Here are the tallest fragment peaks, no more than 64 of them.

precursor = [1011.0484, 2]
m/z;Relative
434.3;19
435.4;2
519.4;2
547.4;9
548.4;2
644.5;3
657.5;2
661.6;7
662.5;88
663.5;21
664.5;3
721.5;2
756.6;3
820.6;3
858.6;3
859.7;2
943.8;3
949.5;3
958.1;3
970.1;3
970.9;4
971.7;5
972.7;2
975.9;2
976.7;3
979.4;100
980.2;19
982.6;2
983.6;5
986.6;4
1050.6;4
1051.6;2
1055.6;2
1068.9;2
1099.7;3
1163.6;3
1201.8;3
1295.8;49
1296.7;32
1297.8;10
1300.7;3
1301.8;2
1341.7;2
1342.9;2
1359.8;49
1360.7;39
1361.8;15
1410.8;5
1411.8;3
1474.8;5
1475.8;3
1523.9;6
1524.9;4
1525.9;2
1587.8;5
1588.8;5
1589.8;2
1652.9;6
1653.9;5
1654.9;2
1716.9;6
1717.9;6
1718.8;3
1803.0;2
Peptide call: (itraq8)-ELDPVLTEVTLM(ox)NAR [0.99]
Mods: an iTRAQ 8-plex tag on the N-terminus and oxidation on M12 | Monoisotopic mass: 2020.0817 Da | Intensity explained: 47% | Bond coverage: 8 of 14 | Protein: Conserved oligomeric Golgi complex subunit 4 (Cog4, A6IZ72) | Location: 351-365 | Neutral mass: 2020.082 Da | Order not shown by the fragments: P4-V5, T10-R15
Fragment assignments: 721.5: y6+; 820.6: y7+; 949.5: y8+; 1050.6: y9+; 1163.6: y10+; 1359.8: y12+; 1474.8: y13+; 1587.8: y14+; 434.3: b1+; 547.4: b2+; 662.5: b3+; 858.6: b5+; 971.7: b6+; 1201.8: b8+; 1300.7: b9+; 1341.7: y12-H2O+; 644.5: b3-H2O+; 519.4: a2+; 435.4: b1+ 13C; 548.4: b2+ 13C; 663.5: b3+ 13C; 859.7: b5+ 13C; 972.7: b6+ 13C; 1051.6: y9+ 13C; 1301.8: b9+ 13C; 1360.7: y12+ 13C; 1475.8: y13+ 13C; 1588.8: y14+ 13C

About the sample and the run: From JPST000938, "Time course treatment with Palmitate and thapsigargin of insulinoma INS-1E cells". Species sampled: Rattus rattus. Experimental condition: material: INS-1E insulinoma cells; strain: INS-1E. Proteolysis was carried out with trypsin. The instrument was LTQ Orbitrap Velos, and the fragmentation method was CID. The fragment scans are low resolution (about ±0.5 m/z).